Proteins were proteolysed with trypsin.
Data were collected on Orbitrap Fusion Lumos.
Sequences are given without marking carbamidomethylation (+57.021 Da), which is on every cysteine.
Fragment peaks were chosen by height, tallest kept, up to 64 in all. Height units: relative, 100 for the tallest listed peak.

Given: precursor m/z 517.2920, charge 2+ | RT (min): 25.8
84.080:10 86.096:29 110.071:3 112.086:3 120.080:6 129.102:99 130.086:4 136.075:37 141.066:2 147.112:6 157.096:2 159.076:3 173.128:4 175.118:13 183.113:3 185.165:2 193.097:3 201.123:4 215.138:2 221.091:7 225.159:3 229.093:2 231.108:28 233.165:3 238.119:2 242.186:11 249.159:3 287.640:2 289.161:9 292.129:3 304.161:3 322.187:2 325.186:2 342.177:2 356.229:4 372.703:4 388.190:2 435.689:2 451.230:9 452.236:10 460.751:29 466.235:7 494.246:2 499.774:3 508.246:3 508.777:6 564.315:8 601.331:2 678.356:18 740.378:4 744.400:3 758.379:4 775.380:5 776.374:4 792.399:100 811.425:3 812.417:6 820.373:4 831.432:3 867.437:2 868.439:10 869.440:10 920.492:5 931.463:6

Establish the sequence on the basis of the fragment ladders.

With m/z 517.2920 and charge 2+, the precursor has a neutral mass of 1032.569 Da.

The y series goes from the C-terminus, and its starting value is water plus a proton (19.018):
y1 175.118: +156.100 = R
y2 304.161: +129.043 = E
y3 451.230: +147.069 = F
y4 564.315: +113.085 = L/I
y5 678.356: +114.041 = N
y6 792.399: +114.043 = N
y7 920.492: +128.093 = K
MH+ - last y ion: 113.08 = L/I

We read the b series from the N-terminus, starting from a proton (1.007):
b2 242.186: +241.179 = a gap that could be K + L/I
b3 356.229: +114.043 = N

Match: LKNNIFER, calculated mass 1032.572 Da. The mass differences alone cannot distinguish L from I.

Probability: 99%
Assigned peaks:
84.080,K-NH3 immonium
86.096,L/I immonium
112.086,R-NH3 immonium
120.080,F immonium
175.118,y(1)
225.159,b(2)-NH3
229.093,internal-NN
242.186,b(2)
304.161,y(2)
342.177,internal-NNI
356.229,b(3)
388.190,y(6)-NH3^2+
451.230,y(3)
452.236,y(7)-NH3^2+
460.751,y(7)^2+
508.777,p-NH3^2+
564.315,y(4)
678.356,y(5)
792.399,y(6)
920.492,y(7)